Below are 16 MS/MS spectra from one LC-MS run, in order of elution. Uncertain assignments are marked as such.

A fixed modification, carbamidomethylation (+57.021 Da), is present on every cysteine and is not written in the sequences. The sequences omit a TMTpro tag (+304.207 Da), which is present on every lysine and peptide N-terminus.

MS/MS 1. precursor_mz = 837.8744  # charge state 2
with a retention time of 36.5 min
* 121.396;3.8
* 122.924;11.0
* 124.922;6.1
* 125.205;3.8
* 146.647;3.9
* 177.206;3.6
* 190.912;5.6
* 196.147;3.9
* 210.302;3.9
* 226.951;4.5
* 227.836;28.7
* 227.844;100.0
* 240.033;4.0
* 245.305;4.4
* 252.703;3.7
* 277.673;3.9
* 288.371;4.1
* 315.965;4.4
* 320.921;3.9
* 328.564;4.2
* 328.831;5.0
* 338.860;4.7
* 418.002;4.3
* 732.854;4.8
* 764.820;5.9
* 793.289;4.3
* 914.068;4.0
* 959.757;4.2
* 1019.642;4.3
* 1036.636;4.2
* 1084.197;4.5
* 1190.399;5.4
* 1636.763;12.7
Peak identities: none
Top candidate: unassigned

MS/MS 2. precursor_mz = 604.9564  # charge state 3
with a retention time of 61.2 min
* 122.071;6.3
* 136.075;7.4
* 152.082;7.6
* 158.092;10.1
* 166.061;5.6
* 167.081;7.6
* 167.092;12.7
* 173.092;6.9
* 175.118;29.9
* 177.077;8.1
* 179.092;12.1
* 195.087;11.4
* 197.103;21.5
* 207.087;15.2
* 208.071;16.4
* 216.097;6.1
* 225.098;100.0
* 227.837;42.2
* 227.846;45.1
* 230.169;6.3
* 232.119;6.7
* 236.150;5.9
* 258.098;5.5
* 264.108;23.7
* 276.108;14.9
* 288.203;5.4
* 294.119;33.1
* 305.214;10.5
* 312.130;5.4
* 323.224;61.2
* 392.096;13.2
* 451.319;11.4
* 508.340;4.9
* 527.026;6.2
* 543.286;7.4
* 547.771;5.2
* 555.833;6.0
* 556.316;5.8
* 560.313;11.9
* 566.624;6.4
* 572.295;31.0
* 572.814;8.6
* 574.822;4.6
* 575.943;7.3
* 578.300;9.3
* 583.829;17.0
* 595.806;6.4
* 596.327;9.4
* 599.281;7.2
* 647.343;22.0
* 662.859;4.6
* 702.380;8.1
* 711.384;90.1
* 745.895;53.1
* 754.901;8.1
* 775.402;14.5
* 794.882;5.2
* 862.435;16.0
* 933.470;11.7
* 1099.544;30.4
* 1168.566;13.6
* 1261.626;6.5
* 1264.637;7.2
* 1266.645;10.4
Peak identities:
ion	m/z
prec-98^3	572.295
y(11)-18	1099.544
y(1)	175.118
y(6)	647.343
y(8)	862.435
y(7)	775.402
y(5)	560.313
y(9)	933.470
intact tag	305.214
y(1)-17	158.092
y(5)-17	543.286
prec-17^3	599.281
y(2)	288.203
Top candidate: SHS[Phospho]PSASQSGSQLR
How sure: uncertain, 40%
Lower-ranked matches: SHSPS[Phospho]ASQSGSQLR [uncertain, 40%]; S[Phospho]HSPSASQSGSQLR [outside chance, 10%]
The peaks do not settle the modification site.

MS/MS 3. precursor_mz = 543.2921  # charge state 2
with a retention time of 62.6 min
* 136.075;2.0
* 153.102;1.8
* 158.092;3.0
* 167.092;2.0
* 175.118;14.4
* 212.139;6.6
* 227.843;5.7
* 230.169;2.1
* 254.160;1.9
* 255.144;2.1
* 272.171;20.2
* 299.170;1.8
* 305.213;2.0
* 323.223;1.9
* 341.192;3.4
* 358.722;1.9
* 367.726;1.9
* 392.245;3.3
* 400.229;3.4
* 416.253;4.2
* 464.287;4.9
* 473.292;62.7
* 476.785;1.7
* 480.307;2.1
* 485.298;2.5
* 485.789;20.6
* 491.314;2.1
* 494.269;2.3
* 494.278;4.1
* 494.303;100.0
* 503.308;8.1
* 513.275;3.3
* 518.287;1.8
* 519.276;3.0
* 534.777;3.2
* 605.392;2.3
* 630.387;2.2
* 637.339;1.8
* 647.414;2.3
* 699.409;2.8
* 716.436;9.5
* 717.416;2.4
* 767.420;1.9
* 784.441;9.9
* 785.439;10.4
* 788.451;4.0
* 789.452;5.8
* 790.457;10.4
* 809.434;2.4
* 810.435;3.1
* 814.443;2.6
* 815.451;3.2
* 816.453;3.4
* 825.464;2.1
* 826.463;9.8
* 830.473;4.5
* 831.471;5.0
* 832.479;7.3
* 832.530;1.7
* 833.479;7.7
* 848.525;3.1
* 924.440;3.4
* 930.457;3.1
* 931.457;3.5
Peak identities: none
Top candidate: no confident match

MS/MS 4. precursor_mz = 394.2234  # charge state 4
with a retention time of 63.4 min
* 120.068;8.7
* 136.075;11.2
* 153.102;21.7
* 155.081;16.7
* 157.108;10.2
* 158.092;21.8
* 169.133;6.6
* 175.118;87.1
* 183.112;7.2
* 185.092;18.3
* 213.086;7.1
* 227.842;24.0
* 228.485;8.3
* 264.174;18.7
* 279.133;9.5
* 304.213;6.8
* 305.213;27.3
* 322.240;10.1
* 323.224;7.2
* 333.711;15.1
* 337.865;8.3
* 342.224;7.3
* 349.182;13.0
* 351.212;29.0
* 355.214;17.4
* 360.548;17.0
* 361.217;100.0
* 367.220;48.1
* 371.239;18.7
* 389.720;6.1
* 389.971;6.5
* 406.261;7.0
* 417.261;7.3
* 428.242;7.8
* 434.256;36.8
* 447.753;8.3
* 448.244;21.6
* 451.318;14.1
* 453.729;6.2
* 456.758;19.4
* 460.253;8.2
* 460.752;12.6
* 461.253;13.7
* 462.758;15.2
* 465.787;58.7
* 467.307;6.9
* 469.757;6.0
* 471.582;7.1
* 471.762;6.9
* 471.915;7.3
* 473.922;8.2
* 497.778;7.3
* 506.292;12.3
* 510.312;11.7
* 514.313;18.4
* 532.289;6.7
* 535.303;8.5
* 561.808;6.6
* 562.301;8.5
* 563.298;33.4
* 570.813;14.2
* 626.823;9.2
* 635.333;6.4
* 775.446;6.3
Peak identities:
ion	m/z
y(1)	175.118
b(1)	434.256
b(2)	563.298
intact tag	305.213
y(1)-17	158.092
y(7)-17^2	448.244
y(7)^2	456.758
y(4)^2	264.174
y(5)-17^2	333.711
y(9)^2	570.813
y(8)^2	506.292
y(4)-17	510.312
y(1)-18	157.108
a(2)	535.303
y(9)-17^2	562.301
y(5)^3	228.485
y(7)-18^2	447.753
y(8)^3	337.865
y(5)^2	342.224
y(8)-17^2	497.778
a(1)	406.261
y(9)-18^2	561.808
prec-18^4 M+1	389.971
prec-18^4	389.720
Top candidate: EEVNDRPVRR
How sure: probable, 85%
Lower-ranked matches: -

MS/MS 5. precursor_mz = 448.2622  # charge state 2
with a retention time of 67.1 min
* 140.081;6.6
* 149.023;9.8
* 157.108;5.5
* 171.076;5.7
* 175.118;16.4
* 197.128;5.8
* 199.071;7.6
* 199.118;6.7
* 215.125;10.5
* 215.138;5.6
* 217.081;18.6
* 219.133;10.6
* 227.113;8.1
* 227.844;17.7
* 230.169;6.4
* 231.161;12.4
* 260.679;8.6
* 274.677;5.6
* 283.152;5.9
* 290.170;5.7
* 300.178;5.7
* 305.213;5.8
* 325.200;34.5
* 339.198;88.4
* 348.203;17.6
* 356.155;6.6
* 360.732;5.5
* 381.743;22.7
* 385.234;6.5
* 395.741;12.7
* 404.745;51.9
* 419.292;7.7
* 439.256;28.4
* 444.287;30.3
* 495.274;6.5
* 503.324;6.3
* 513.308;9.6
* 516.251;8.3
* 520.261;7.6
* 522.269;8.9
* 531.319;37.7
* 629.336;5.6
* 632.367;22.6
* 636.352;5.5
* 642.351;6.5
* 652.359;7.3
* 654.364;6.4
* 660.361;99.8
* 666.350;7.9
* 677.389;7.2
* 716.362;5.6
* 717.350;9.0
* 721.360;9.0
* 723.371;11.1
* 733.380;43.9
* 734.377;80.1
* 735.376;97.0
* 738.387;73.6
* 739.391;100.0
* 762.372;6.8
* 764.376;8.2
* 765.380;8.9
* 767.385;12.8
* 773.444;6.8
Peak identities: none
Top candidate: none found

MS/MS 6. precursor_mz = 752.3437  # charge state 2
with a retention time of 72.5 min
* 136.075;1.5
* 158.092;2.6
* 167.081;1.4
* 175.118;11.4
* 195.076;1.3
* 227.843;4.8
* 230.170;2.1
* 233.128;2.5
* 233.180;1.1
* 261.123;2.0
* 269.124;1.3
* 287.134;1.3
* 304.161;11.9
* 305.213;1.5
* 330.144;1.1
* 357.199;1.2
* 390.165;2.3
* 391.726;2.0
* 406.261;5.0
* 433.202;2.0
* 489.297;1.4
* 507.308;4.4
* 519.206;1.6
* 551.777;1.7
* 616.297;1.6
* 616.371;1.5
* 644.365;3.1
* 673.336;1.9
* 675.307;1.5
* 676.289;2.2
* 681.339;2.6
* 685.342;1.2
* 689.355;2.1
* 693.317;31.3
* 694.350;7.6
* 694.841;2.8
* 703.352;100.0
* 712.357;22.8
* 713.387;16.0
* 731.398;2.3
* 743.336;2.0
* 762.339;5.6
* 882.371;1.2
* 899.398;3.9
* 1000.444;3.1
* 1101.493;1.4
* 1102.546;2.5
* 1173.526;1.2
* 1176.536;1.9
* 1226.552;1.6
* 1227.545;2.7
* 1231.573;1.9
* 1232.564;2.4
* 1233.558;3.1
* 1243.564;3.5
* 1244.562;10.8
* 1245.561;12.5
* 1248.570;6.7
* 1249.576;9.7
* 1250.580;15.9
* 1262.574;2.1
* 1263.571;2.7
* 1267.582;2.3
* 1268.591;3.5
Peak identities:
ion	m/z
prec-98^2	703.352
y(5)	693.317
b(4)-98	713.387
y(2)	304.161
y(1)	175.118
y(6)-98	762.339
b(1)	406.261
b(2)	507.308
y(7)-98	899.398
b(3)	644.365
y(8)-98	1000.444
y(1)-17	158.092
b(7)-98	1102.546
internal-PY-28	233.128
internal-PYE	390.165
y(5)-17	676.289
internal-PY	261.123
y(3)	433.202
prec-18^2	743.336
b(7)-98^2	551.777
internal-PYEE	519.206
b(8)-98^2	616.297
intact tag	305.213
a(3)	616.371
y(5)-18	675.307
Y immonium	136.075
b(2)-18	489.297
y(2)-17	287.134
b(4)-98^2	357.199
Top candidate: TTHS[Phospho]PYEER
How sure: secure, 99%
Lower-ranked matches: -

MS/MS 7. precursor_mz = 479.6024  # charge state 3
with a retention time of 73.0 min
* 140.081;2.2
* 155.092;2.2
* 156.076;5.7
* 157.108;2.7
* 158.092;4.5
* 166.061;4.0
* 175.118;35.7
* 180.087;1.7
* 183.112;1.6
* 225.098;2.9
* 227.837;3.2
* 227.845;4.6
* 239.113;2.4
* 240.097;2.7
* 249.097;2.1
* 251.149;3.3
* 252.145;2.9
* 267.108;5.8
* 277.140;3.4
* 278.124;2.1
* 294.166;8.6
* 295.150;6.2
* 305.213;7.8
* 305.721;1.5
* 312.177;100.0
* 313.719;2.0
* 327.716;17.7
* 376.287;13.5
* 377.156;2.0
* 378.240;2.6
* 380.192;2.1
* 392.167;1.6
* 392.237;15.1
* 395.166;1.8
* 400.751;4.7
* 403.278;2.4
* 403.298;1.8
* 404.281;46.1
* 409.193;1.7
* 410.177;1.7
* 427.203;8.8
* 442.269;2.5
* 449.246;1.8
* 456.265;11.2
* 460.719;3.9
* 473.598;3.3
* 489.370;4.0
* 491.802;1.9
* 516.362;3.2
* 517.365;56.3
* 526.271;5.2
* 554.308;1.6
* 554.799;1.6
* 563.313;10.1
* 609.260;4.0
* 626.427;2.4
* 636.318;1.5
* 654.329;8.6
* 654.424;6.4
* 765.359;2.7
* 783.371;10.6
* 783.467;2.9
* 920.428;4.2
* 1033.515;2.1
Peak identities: none
Top candidate: unassigned

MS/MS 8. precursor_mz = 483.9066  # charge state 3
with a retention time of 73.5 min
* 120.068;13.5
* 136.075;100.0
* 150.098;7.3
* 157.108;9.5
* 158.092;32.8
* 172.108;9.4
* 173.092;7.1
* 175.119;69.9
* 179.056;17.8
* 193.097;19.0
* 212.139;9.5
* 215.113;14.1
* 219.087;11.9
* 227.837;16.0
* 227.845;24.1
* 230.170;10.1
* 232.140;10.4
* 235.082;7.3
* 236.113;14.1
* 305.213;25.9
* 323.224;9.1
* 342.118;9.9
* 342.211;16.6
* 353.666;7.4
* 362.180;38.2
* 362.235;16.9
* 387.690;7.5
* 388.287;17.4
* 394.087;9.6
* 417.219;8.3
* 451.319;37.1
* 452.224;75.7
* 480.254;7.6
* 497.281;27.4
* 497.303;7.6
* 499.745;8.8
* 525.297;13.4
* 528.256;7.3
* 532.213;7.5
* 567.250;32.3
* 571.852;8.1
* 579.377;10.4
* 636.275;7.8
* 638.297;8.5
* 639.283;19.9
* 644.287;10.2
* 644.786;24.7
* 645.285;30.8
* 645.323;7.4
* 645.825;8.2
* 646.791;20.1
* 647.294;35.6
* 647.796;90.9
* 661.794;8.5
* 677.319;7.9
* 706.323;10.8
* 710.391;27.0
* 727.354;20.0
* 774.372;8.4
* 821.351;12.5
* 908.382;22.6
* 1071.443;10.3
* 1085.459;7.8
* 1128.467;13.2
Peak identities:
ion	m/z
Y immonium	136.075
y(4)	452.224
y(1)	175.119
y(6)^2	362.180
y(1)-17	158.092
y(5)	567.250
intact tag	305.213
y(8)-17	908.382
b(4)	727.354
b(1)	362.235
y(2)-17	215.113
b(2)	525.297
y(7)-17	821.351
y(6)-17	706.323
y(2)	232.140
y(9)-17	1071.443
y(1)-18	157.108
b(6)^2	499.745
b(9)^2	638.297
a(2)	497.303
y(6)-17^2	353.666
b(7)^2	528.256
Top candidate: GYSDRDGYGR
How sure: secure, 99%
Lower-ranked matches: -

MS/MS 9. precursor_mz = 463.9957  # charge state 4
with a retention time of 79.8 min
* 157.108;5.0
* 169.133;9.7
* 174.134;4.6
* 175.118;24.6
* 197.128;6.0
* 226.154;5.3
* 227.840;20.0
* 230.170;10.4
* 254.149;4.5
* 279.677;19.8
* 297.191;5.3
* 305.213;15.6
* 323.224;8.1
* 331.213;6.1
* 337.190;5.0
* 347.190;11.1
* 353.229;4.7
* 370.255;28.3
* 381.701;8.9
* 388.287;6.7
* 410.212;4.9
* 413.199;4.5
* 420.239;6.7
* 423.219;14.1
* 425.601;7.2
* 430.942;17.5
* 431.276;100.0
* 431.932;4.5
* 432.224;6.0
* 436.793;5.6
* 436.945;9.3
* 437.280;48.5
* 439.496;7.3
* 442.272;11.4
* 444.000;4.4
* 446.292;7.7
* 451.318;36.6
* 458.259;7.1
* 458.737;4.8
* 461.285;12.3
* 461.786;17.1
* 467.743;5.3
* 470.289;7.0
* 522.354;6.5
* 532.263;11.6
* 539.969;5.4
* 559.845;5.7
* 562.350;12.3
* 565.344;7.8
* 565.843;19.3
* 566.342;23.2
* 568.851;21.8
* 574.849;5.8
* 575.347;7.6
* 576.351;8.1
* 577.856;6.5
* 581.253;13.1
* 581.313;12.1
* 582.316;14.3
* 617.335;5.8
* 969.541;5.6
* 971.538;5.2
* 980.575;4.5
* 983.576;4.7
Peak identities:
ion	m/z
y(1)	451.318
intact tag	305.213
b(7)^2	581.253
y(2)-17	562.350
b(7)-98^2	532.263
b(1)	442.272
b(3)^2	347.190
b(4)-98^2	381.701
prec-98^4	439.496
b(5)-98^2	432.224
b(6)-98^2	467.743
Top candidate: HHNS[Phospho]TAELQK
How sure: probable, 90%
Lower-ranked matches: HHNST[Phospho]AELQK [outside chance, 5%]
The peaks do not settle the modification site.

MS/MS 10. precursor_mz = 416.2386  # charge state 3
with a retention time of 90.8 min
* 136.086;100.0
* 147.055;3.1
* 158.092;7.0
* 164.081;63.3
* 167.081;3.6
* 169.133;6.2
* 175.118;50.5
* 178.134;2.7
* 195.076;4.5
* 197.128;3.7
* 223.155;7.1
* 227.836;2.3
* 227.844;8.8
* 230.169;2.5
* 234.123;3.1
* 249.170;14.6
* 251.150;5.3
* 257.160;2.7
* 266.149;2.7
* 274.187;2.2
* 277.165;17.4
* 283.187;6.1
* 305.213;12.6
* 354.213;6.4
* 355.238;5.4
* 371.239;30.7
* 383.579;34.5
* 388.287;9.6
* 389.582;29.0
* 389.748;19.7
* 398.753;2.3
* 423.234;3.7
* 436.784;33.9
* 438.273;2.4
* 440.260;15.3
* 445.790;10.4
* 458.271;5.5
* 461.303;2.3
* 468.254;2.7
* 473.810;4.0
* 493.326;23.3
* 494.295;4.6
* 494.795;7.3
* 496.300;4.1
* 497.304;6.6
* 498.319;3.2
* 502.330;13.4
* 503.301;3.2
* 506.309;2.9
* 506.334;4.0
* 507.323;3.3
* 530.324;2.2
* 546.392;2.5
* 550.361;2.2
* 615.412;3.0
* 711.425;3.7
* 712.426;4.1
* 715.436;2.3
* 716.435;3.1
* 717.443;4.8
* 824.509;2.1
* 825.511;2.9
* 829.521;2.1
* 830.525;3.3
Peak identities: none
Top candidate: not identified

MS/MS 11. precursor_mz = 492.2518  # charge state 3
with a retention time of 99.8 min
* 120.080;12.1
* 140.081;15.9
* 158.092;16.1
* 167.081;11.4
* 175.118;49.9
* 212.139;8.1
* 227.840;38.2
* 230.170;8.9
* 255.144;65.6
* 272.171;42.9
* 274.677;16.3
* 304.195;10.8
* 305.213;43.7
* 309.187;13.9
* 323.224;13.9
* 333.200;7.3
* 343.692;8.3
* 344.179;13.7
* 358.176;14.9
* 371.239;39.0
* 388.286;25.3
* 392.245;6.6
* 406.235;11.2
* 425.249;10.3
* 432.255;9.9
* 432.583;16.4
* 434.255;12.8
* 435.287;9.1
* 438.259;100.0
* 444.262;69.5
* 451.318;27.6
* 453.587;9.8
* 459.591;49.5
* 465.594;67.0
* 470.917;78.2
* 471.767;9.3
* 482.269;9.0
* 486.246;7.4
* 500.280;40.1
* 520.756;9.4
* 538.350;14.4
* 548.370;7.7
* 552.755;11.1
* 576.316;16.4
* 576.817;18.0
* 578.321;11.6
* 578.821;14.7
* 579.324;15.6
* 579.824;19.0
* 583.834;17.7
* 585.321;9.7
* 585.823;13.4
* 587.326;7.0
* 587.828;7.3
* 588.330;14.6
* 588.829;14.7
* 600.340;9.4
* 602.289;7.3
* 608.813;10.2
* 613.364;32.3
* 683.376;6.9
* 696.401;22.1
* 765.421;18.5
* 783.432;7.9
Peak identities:
ion	m/z
prec-64^3	470.917
y(2)-17	255.144
y(1)	175.118
prec-98^3	459.591
intact tag	305.213
y(2)	272.171
y(4)	500.280
y(3)	371.239
y(5)	613.364
y(6)-64	696.401
b(2)^2	274.677
y(1)-17	158.092
b(3)^2	358.176
b(3)-98^2	309.187
b(6)^2	552.755
y(4)-18	482.269
prec-18^3	486.246
b(7)^2	602.289
b(1)	392.245
Top candidate: SRS[Phospho]M[Oxidation]LEVPR
How sure: secure, 98%
Lower-ranked matches: -

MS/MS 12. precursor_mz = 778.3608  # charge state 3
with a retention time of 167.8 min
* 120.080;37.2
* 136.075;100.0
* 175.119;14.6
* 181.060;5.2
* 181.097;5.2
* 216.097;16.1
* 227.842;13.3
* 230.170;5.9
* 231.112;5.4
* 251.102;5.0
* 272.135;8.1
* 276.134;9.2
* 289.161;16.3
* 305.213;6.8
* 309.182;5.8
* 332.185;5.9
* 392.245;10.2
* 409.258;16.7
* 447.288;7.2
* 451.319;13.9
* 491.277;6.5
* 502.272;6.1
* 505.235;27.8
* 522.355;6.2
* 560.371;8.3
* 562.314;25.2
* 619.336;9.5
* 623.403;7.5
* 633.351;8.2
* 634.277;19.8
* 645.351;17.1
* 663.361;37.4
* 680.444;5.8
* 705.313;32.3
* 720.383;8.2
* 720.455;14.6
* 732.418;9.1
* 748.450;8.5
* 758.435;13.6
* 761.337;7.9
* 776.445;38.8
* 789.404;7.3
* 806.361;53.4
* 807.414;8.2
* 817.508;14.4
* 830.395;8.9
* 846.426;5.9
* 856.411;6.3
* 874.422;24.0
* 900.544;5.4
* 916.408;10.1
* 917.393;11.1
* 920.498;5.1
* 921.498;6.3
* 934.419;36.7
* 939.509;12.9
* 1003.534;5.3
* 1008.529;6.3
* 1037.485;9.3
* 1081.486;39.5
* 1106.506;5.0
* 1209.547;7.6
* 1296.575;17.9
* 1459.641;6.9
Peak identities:
ion	m/z
Y immonium	136.075
y(7)	806.361
y(9)	1081.486
b(5)-98	776.445
b(4)-98	663.361
F immonium	120.080
y(8)	934.419
y(6)	705.313
y(4)	505.235
b(3)-98	562.314
b(5)	874.422
y(5)	634.277
y(11)	1296.575
y(2)	289.161
internal-SQ	216.097
y(1)	175.119
b(6)-98	939.509
y(8)-17	917.393
b(1)	392.245
y(8)-18	916.408
b(6)	1037.485
internal-QF	276.134
y(2)-17	272.135
b(4)	761.337
y(10)	1209.547
y(12)	1459.641
intact tag	305.213
b(5)-18	856.411
a(5)	846.426
internal-YS	251.102
b(7)-18	1106.506
Top candidate: STS[Phospho]TLYSQFQTAESENR
How sure: uncertain, 50%
Lower-ranked matches: ST[Phospho]STLYSQFQTAESENR [uncertain, 45%]
The peaks do not settle the modification site.

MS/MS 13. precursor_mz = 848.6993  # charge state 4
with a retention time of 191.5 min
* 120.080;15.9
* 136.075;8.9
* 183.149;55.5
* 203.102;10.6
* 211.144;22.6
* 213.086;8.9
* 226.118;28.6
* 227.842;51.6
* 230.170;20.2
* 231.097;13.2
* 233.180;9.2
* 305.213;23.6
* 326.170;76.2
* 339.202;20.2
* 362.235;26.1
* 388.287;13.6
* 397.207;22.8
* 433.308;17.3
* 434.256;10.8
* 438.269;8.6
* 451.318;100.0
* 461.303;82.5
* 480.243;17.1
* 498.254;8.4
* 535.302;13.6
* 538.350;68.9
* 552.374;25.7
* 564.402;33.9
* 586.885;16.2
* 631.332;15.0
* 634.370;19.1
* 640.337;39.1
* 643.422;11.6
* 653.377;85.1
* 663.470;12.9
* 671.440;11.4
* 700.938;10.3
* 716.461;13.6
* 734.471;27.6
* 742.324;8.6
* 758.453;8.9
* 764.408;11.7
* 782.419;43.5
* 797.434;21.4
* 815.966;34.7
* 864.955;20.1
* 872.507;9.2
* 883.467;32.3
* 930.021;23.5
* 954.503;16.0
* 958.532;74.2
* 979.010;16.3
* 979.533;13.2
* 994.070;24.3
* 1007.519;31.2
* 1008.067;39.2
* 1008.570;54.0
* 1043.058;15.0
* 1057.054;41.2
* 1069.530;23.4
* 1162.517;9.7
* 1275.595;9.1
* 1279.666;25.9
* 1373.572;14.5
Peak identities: none
Top candidate: unidentified

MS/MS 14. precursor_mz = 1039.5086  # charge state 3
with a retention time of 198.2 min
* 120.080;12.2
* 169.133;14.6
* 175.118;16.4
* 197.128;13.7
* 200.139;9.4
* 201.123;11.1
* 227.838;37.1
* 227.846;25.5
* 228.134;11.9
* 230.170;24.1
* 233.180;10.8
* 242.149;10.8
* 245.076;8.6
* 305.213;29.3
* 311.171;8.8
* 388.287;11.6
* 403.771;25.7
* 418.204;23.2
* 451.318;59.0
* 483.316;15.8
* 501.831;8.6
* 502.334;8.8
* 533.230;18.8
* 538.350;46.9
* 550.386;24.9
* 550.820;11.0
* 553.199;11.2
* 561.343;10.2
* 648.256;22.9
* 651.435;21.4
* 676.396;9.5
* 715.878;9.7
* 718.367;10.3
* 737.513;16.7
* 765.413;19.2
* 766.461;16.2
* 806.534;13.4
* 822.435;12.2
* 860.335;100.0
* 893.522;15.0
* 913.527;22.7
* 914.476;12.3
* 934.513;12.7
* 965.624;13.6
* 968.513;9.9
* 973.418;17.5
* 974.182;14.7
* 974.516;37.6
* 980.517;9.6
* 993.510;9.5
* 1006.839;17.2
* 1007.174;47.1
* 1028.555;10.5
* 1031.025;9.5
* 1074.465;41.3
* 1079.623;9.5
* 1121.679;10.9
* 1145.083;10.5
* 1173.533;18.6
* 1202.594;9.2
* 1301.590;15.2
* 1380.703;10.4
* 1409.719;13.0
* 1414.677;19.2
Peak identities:
ion	m/z
y(1)	451.318
prec-98^3 M+1	1007.174
y(2)	538.350
intact tag	305.213
b(2)-98^2	403.771
y(5)	913.527
y(3)	651.435
prec-98^3	1006.839
b(1)	737.513
y(4)	766.461
b(2)-98	806.534
F immonium	120.080
b(4)^2	550.820
y(6)	1028.555
b(7)-98^2	676.396
b(4)-98^2 M+1	502.334
b(4)-98^2	501.831
Top candidate: KS[Phospho]PVFSDEDS[Phospho]DLDFDISK
How sure: probable, 85%
Lower-ranked matches: KS[Phospho]PVFS[Phospho]DEDSDLDFDISK [outside chance, 5%]
The peaks do not settle the modification site.

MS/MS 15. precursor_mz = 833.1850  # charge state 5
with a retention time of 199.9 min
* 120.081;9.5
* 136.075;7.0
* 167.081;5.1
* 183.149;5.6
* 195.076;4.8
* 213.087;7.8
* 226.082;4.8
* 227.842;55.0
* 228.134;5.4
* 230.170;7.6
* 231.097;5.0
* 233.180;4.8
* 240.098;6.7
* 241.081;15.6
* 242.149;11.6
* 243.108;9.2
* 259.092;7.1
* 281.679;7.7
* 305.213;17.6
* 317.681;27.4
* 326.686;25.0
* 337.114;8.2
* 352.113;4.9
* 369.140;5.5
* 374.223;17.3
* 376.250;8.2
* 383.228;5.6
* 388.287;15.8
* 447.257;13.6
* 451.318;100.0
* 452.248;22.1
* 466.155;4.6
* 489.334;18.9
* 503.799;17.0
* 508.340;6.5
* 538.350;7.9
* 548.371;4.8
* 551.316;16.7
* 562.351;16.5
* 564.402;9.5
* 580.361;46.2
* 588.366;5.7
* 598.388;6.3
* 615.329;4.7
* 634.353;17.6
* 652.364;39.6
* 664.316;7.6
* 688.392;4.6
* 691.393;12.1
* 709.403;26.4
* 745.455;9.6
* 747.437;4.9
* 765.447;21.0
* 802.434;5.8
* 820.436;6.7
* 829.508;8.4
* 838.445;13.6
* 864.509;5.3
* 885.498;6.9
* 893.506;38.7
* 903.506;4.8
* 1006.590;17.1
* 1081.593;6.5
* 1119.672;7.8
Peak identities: none
Top candidate: unidentified

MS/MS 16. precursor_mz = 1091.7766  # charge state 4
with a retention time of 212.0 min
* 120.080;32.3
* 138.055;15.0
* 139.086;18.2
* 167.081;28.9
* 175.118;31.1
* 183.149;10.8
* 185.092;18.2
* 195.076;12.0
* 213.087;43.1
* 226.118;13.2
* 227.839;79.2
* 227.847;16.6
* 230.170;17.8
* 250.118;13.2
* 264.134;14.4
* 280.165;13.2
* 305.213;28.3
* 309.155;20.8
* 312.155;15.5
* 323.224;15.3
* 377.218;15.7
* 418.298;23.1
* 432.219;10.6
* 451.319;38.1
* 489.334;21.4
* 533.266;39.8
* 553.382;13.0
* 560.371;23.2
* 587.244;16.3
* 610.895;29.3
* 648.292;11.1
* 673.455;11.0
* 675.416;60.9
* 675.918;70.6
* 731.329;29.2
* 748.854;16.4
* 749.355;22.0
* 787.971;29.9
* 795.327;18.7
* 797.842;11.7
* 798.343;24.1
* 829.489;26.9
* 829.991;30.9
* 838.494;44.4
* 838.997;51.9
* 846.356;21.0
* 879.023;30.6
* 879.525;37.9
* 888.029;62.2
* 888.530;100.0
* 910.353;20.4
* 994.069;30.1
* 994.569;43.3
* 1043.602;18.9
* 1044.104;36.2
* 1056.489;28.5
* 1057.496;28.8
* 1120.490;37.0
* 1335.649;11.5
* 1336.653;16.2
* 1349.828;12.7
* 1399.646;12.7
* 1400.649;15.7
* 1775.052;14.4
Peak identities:
ion	m/z
b(11)^2 M+1	888.530
b(7)^2 M+1	675.918
b(11)^2	888.029
b(7)^2	675.416
b(10)^2 M+1	838.997
b(10)^2	838.494
b(13)^2 M+1	994.569
internal-PD	213.087
y(4)	533.266
b(11)-18^2 M+1	879.525
y(9)	1120.490
b(14)^2 M+1	1044.104
F immonium	120.080
y(1)	175.118
b(10)-18^2 M+1	829.991
b(11)-18^2	879.023
b(13)^2	994.069
b(9)^2	787.971
b(6)^2	610.895
y(6)-64	731.329
internal-PS-18	167.081
y(9)-64 M+1	1057.496
y(9)-64	1056.489
intact tag	305.213
b(10)-18^2	829.489
b(3)	560.371
b(1)	418.298
y(13)-98^2 M+1	749.355
b(2)	489.334
y(7)-64	846.356
y(7)	910.353
b(14)^2	1043.602
y(6)	795.327
internal-PS	185.092
y(13)-98^2	748.854
y(12)-98 M+1	1400.649
internal-VPD	312.155
b(11)	1775.052
internal-PQ	226.118
b(5)^2	553.382
y(12)-98	1399.646
b(7)	1349.828
y(13)^2	797.842
y(5)	648.292
b(4)	673.455
y(3)	432.219
Top candidate: LAALKDEPQTVPDVPSFGES[Phospho]PPLS[Phospho]PIDM[Oxidation]DTQER
How sure: probable, 85%
Lower-ranked matches: LAALKDEPQTVPDVPS[Phospho]FGESPPLS[Phospho]PIDM[Oxidation]DTQER [outside chance, 15%]
The peaks do not settle the modification site.

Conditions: Origin (species): Homo sapiens. Conditions of this sample: method: TMTpro 18-plex, Orbitrap HCD MS2. Protease for the digest: trypsin. Fragmentation used: HCD.